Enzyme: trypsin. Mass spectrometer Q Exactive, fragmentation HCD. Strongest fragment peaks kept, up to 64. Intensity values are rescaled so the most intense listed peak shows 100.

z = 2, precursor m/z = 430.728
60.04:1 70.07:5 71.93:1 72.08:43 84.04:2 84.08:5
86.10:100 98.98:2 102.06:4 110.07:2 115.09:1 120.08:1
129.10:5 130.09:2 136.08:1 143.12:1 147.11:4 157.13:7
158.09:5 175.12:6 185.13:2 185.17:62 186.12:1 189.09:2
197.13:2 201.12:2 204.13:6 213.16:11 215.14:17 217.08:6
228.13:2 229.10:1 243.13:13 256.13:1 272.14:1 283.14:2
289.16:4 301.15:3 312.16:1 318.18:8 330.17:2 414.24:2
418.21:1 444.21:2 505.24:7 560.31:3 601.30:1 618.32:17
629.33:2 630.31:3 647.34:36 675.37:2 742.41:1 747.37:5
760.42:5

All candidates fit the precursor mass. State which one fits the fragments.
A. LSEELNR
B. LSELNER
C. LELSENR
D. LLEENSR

Choice C, LELSENR.

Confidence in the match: confident
Labelled peaks:
86.10: imm. L/I
215.14: a2
618.32: y5
243.13: b2
505.24: y4
175.12: y1
217.08: internal-SE
747.37: y6
158.09: y1-NH3
102.06: imm. E
289.16: y2
301.15: y5-NH3++
330.17: internal-ELS
189.09: internal-SE-CO
444.21: internal-LSEN
84.04: imm. E-H2O
201.12: internal-LS
418.21: y3
312.16: internal-ELS-H2O
60.04: imm. S
272.14: y2-NH3